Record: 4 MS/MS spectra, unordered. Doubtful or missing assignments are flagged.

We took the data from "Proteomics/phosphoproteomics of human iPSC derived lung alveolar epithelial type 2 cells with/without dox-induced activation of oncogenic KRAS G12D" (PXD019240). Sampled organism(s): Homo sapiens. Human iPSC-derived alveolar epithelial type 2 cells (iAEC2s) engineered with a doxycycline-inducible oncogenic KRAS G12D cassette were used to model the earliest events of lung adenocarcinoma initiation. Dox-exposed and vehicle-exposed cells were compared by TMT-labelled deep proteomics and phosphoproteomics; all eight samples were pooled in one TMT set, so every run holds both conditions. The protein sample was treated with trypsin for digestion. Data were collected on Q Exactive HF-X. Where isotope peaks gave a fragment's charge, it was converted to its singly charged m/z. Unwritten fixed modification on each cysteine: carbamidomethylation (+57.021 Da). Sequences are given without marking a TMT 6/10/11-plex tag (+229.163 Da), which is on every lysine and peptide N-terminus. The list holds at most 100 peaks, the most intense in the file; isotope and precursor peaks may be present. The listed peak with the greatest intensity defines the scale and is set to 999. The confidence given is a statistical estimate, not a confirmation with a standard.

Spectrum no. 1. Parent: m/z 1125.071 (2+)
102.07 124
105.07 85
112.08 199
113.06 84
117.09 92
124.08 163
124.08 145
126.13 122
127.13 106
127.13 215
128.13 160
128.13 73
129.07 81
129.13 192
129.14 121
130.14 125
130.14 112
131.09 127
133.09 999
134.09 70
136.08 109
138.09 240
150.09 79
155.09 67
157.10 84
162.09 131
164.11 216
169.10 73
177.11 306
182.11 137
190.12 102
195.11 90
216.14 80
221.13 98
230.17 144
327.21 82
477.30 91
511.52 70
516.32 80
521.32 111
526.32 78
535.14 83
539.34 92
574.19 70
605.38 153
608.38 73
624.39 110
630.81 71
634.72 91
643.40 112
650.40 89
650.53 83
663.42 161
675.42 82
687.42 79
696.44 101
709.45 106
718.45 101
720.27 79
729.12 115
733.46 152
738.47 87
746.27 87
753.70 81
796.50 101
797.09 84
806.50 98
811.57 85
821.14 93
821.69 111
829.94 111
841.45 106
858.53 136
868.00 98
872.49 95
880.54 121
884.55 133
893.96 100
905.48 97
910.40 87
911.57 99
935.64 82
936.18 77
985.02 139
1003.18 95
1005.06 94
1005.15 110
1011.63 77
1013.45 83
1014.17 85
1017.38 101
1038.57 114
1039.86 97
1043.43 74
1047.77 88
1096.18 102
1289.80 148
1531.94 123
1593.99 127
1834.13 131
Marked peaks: -
Assignment: no peptide assigned

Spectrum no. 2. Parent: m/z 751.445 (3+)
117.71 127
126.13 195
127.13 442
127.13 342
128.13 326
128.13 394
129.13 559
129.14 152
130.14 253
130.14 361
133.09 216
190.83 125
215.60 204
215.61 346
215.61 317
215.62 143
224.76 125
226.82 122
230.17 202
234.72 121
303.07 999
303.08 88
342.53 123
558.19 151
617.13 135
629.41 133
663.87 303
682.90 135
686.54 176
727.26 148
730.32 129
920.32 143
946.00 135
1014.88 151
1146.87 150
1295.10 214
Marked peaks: -
Assignment: not identified

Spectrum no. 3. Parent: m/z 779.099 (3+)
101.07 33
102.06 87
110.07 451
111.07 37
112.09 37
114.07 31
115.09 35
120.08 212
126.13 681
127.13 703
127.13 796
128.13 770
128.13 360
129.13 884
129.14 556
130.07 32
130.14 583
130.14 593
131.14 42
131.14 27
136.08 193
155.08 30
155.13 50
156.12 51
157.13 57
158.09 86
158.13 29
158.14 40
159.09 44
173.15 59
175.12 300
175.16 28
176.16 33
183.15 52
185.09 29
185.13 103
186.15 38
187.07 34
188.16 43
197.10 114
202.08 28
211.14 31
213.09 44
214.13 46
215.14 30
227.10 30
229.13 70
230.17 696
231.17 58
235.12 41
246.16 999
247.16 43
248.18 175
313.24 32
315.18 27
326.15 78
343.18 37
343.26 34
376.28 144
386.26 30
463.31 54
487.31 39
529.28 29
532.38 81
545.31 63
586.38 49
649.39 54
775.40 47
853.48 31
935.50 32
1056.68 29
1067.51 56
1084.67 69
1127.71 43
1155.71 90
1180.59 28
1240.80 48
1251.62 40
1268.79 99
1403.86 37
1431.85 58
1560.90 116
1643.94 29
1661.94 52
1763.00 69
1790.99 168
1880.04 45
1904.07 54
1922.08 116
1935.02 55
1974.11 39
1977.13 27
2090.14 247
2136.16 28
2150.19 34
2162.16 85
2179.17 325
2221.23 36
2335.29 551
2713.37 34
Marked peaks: -
Assignment: no peptide assigned

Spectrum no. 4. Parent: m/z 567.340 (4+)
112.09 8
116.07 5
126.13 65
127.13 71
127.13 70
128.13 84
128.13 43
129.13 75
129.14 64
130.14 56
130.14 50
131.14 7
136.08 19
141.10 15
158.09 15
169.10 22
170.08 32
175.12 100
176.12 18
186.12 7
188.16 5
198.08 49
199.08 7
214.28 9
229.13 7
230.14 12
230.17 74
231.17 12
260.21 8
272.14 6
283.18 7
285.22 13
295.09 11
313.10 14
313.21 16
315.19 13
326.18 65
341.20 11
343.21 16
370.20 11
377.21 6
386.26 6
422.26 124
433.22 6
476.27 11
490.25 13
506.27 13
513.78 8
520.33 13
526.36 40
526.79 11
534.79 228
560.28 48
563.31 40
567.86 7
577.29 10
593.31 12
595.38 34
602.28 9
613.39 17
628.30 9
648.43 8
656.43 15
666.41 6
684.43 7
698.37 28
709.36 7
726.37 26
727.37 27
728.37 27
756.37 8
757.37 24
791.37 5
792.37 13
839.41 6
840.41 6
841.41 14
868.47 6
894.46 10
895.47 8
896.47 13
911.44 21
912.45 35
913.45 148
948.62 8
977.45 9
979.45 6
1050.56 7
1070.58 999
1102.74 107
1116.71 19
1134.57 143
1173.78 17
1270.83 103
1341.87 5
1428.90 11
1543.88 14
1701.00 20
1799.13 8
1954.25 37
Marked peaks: -
Assignment: unidentified